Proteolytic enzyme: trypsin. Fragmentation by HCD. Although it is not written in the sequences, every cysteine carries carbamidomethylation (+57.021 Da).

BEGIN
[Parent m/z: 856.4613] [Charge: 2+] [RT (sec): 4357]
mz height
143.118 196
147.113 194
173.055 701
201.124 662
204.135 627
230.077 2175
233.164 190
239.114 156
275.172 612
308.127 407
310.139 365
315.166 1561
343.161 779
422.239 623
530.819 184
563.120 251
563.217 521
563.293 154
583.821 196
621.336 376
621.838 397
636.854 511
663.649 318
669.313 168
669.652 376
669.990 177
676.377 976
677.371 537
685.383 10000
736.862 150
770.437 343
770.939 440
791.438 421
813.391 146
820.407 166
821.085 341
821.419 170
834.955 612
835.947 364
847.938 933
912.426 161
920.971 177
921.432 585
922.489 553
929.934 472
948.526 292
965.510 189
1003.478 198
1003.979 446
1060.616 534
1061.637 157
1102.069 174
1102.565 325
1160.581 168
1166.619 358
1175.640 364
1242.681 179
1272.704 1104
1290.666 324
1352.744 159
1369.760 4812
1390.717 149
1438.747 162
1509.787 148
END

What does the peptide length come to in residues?
Residue count: 15.

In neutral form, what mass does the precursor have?
1710.908 Da, the result of (m/z minus 1.00728) times 2.

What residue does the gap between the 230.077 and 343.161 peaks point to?
Observed difference: 113.084. Matching residue: leucine or isoleucine (L/I). Residue mass: 113.084.

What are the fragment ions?
| m/z | ion |
|---|---|
| 147.113 | y1 +K |
| 204.135 | y2 +G |
| 275.172 | y3 +A |
| 422.239 | y4 +F |
| 1060.616 | y9 |
| 530.819 | y9 2+ |
| 1272.704 | y11 +PD |
| 636.854 | y11 2+ |
| 1369.760 | y12 +P |
| 685.383 | y12 2+ |
| 770.437 | y14 2+ +GI |
| 173.055 | b1 +(carb)-E |
| 230.077 | b2 +G |
| 343.161 | b3 +I |
| 1352.744 | y12-NH3 |
| 676.377 | y12-H2O 2+ |
| 1160.581 | b10-NH3 |
| 315.166 | a3 |
| 847.938 | parent-NH3 2+ |
| 310.139 | int(PPD) |
| 770.939 | y14 2+ M+1 |

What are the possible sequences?
(carb)-EGIPPDQQRLIFAGK
Confidence in the match: secure, 99%